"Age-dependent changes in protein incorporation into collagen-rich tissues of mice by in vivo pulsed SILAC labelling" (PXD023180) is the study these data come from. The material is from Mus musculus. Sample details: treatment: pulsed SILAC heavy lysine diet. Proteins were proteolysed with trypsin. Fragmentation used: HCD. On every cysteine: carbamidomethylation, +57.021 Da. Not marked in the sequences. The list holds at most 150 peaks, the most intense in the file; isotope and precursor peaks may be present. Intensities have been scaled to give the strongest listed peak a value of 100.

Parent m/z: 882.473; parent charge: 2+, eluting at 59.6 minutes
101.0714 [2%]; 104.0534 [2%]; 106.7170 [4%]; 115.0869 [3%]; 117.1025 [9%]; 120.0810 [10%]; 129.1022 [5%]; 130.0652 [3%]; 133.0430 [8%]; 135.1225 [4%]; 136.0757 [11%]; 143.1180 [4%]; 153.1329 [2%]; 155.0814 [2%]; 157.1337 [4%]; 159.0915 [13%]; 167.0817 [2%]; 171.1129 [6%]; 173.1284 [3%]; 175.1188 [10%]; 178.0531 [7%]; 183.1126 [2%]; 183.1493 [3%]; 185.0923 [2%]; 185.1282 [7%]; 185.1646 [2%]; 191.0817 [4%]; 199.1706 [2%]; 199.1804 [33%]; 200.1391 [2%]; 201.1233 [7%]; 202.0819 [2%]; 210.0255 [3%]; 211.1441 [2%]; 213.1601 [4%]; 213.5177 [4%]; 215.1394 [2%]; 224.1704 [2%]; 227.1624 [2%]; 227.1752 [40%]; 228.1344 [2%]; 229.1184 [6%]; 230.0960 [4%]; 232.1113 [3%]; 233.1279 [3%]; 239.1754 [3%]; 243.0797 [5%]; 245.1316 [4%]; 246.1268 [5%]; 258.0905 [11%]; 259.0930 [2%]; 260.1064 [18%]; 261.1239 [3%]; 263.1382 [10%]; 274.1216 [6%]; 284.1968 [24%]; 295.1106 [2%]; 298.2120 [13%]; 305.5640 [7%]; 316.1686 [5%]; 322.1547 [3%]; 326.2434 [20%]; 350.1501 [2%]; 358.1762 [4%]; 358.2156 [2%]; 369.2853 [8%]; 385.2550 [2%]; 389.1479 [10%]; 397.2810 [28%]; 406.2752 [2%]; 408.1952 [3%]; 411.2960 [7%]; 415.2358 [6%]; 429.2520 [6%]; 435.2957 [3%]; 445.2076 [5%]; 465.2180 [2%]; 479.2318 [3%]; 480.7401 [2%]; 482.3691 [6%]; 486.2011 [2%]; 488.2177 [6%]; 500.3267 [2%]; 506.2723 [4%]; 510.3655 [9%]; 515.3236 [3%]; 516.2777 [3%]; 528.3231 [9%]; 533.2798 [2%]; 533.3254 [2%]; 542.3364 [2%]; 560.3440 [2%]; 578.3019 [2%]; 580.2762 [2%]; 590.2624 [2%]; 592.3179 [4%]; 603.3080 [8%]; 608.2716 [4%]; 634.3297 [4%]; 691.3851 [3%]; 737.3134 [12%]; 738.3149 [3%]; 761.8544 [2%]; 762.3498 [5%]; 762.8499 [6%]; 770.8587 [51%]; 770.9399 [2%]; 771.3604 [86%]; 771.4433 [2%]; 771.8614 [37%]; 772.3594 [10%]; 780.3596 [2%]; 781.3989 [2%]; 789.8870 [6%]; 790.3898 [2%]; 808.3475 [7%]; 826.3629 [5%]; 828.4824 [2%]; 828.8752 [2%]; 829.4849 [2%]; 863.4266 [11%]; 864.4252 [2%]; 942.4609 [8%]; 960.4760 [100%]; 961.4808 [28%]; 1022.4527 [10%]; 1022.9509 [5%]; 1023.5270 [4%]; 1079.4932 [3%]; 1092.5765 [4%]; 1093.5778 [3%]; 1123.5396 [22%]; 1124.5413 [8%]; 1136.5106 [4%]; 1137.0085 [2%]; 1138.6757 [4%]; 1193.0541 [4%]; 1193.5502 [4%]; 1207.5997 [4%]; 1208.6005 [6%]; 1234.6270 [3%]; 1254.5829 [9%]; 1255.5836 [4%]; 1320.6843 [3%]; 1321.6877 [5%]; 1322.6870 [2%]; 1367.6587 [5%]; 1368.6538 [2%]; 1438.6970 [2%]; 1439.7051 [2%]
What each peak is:
| m/z | ion |
|---|---|
| 153.1329 | y1 +K[Label:13C(6)] |
| 224.1704 | y2 +A |
| 516.2777 | y4 +YE |
| 603.3080 | y5 +S |
| 863.4266 | y7 +PY |
| 960.4760 | y8 +P |
| 480.7401 | y8^2+ |
| 1123.5396 | y9 +Y |
| 1254.5829 | y10 +M |
| 1367.6587 | y11 +L |
| 1438.6970 | y12 +A |
| 227.1752 | b2 +LI |
| 326.2434 | b3 +V |
| 397.2810 | b4 +A |
| 510.3655 | b5 +L |
| 135.1225 | y1-18 |
| 942.4609 | y8-18 |
| 199.1804 | a2 |
| 369.2853 | a4 |
| 482.3691 | a5 |
| 284.1968 | int(IVA) |
| 316.1686 | int(ALM) |
| 358.1762 | int(YPP) |
| 408.1952 | int(LMY) |
| 415.2358 | int(VALM) |
| 445.2076 | int(PPYS) |
| 479.2318 | int(ALMY) |
| 608.2716 | int(PPYSY) |
| 737.3134 | int(PPYSYE) |
| 104.0534 | M immonium |
| 136.0757 | Y immonium |
| 738.3149 | int(PPYSYE) isotope |
| 864.4252 | y7 isotope |
| 961.4808 | y8 isotope |
| 1124.5413 | y9 isotope |
| 1255.5836 | y10 isotope |
| 1368.6538 | y11 isotope |
| 1439.7051 | y12 isotope |
Top candidate: LIVALMYPPYSYEAK[Label:13C(6)]
Probability: 99%
Other candidates: n/a
Chemical formula: C79[13C]6H128N16O22S
Matched intensity: 41%
Bonds covered: 11 of 14
Measured neutral mass: 1762.931 Da